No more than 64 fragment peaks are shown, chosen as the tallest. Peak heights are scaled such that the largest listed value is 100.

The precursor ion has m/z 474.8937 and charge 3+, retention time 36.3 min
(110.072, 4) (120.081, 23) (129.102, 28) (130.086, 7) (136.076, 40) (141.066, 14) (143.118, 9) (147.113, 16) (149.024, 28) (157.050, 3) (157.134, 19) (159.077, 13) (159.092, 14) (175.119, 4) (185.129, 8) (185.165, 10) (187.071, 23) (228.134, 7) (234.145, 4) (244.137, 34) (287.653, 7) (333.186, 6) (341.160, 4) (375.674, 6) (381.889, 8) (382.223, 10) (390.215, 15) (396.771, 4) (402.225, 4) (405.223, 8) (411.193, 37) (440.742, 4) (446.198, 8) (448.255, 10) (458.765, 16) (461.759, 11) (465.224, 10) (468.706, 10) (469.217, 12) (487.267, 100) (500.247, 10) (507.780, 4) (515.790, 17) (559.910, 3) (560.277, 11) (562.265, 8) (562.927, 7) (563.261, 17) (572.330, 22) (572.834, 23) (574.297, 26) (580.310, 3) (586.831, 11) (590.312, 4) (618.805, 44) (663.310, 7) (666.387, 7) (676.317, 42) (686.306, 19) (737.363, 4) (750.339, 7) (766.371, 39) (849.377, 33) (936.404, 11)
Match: ADLRDN[Deamidated]YSPGWK [0.99]
Intensity explained: 53%; Cleavages seen: 8 of 11; Protein match: Bifunctional glutamate/proline--tRNA ligase (EPRS1, P07814); Position in protein: 1343-1354; Neutral mass: 1421.659 Da; Order not fixed by the main ion series: R4-N6, G10-W11
Ions assigned: 487.267 = y4 | 618.805 = y10^2+ | 676.317 = y11^2+ | 136.076 = Y immonium | 244.137 = y4^2+ | 849.377 = b7 | 129.102 = y1-H2O | 574.297 = y5 | 187.071 = b2 | 686.306 = b6 | 147.113 = y1 | 390.215 = y3 | 159.092 = W immonium | 159.077 = a2 | 469.217 = precursor-NH3^3+ | 936.404 = b8 | 468.706 = b8^2+ | 500.247 = int DLRD | 562.265 = y9^2+ | 130.086 = y1-NH3 | 287.653 = y5^2+ | 341.160 = int PGW | 737.363 = y6

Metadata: Sample: Homo sapiens. Peptides were generated by digestion with trypsin. Fragmented by HCD.